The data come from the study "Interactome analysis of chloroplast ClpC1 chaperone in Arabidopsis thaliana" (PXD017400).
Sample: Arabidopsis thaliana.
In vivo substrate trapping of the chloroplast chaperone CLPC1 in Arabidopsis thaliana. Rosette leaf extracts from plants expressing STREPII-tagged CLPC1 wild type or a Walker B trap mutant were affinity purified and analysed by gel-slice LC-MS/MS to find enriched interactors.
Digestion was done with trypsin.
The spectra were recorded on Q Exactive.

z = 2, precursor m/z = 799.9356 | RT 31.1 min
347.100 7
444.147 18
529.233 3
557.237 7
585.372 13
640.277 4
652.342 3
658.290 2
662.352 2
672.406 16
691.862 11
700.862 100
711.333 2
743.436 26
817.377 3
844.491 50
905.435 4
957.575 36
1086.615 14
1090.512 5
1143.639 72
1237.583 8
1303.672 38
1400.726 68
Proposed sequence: VVPC(cam)GELTASPSLLR 0.99
Mods: carbamidomethylation on C4; Backbone bonds with an ion: 9 of 14; Protein: Endoglucanase 8 (CEL1, Q9CAC1); Species: Arabidopsis thaliana; Neutral mass: 1597.857 Da
Annotation: {"585.372": "y5", "672.406": "y6", "743.436": "y7", "844.491": "y8", "957.575": "y9", "1086.615": "y10", "1143.639": "y11", "1303.672": "y12", "652.342": "y12^2", "1400.726": "y13", "700.862": "y13^2", "691.862": "y13-H2O^2", "347.100": "int C(cam)GE", "557.237": "int PC(cam)GEL", "658.290": "int PC(cam)GELT"}